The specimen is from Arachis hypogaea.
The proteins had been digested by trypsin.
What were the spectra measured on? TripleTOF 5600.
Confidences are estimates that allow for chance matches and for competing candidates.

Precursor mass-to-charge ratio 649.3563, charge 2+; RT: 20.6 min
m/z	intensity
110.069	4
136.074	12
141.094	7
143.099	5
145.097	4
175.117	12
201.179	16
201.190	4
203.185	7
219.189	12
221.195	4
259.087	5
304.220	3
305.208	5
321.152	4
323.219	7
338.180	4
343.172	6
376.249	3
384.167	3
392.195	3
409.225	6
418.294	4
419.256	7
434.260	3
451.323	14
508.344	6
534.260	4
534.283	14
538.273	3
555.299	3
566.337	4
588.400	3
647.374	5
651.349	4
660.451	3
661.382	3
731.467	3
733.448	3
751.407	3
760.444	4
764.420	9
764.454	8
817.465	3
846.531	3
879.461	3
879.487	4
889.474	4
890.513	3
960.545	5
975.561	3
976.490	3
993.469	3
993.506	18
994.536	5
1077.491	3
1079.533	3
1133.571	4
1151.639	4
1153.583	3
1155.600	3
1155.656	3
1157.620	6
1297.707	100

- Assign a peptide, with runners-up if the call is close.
  1. (itraq8)-NDILEAYR (prob. 99%)

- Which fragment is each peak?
    136.074 imm. Y
  175.117 y1
  321.152 y2-NH3
  338.180 y2
  392.195 y3-NH3
  409.225 y3
  419.256 b1
  534.283 b2
  647.374 b3
  651.349 y5
  760.444 b4
  764.420 y6
  879.461 y7
  960.545 b6
  1297.707 p

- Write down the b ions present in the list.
  b1, b2, b3, b4 and b6.